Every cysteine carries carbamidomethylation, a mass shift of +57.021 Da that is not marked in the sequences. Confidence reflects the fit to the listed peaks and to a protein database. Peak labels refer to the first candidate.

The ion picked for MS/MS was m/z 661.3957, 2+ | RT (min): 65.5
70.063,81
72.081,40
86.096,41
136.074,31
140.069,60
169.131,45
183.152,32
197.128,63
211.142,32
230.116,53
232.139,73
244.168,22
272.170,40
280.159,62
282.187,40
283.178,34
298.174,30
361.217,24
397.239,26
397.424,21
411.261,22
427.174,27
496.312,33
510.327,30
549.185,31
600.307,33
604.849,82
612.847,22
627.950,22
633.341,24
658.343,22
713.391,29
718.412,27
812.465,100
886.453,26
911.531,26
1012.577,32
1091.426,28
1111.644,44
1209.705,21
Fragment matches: 70.063 (imm(P)), 72.081 (imm(V)), 86.096 (imm(L/I)), 197.128 (int(PV)), 211.142 (b2), 272.170 (y2), 298.174 (int(PVT)), 411.261 (b4), 496.312 (int(PVTVV)), 510.327 (b5), 600.307 (y5), 604.849 (y11^2), 713.391 (y6), 812.465 (y7), 911.531 (y8), 1012.577 (y9), 1111.644 (y10)
Rank 1: IPVTVVIEQAPR, 99%
Modifications: none
Explained intensity: 50%
Bonds covered: 8 of 11
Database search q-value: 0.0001
Precursor neutral mass: 1320.777 Da

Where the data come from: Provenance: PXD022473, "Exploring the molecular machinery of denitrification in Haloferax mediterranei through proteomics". The sample originates from Haloferax mediterranei ATCC 33500. Sample details: strain: R-4 (ATCC 33500); material: membrane fraction (detergent micelles); genotype: wild type; treatment: anaerobic with 50 mM nitrate (denitrifying); time: 6 days anaerobic incubation; medium: 20% salt water with 0.5% yeast extract; extract: Triton X-100 solubilised membrane proteins; method: reversed-phase peptide LC, positive ESI QTOF, Auto MS/MS. Enzyme: trypsin. Fragmentation was carried out by CID.